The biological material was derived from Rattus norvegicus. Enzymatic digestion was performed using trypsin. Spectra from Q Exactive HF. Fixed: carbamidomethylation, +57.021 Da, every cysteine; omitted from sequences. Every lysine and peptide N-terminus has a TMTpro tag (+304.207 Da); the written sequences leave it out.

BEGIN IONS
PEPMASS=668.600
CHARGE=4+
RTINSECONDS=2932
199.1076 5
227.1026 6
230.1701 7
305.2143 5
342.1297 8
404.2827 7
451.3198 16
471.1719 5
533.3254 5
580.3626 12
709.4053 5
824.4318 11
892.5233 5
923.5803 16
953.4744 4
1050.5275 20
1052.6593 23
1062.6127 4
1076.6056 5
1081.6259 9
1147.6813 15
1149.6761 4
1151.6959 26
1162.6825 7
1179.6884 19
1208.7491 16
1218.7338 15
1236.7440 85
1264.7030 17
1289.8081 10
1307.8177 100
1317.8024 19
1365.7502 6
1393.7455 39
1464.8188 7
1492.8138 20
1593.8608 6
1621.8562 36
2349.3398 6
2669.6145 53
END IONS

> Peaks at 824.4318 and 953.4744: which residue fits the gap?
The match is glutamate (E): gap 129.0426, residue mass 129.0426.

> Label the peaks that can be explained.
{"305.2143": "intact tag", "342.1297": "internal-PED", "451.3198": "y1", "471.1719": "internal-PEDE", "580.3626": "y2", "709.4053": "y3", "824.4318": "y4", "923.5803": "b3", "953.4744": "y5", "1050.5275": "y6", "1149.6761": "b5", "1264.7030": "b6", "1365.7502": "a7", "1393.7455": "b7", "1464.8188": "a8", "1492.8138": "b8", "1593.8608": "a9", "1621.8562": "b9"}

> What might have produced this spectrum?
1. EGKPEDEVEPEDEEK (confidence 0.99)

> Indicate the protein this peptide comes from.
Transcription elongation factor A like 3 (Tceal6, M0RBL8), residues 15 to 29; number of other genes with the same peptide: 1.

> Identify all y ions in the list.
y1, y2, y3, y4, y5 and y6.